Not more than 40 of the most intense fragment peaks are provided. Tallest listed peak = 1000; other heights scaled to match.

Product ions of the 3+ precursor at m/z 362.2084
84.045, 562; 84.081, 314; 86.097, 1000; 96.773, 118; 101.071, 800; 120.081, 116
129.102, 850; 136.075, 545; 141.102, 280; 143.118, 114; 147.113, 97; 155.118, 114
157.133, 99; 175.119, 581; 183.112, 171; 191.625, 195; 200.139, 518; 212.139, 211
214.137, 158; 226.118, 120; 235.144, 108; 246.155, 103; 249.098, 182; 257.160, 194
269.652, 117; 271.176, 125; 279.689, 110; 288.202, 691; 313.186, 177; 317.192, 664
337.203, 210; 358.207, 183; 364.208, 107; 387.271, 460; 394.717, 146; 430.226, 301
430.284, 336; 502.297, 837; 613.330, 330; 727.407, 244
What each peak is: y1+ 175.12 | y2+ 288.20 | y3+ 387.27 | y4+ 502.30 | y6+ 727.41 | y6++ 364.21 | b2+ 257.16 | b3+ 358.21 | y2-NH3+ 271.18 | y5-NH3+ 613.33 | b2-H2O++ 120.08 | a1+ 101.07 | internal-PQ 226.12 | immonium Q-NH3 84.05 | immonium K-NH3 84.08 | immonium L/I 86.10
Interpretation: [Carbamidomethyl]-AKTPQDVLR (tentative); AK[Carbamidomethyl]TPQDVLR (speculative)
Too few site-determining ions to place the modification firmly.
Neutral mass: 1083.603 Da

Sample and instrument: Digestion protease: trypsin. The peptide ions were fragmented by HCD; the mass spectrometer was Q Exactive.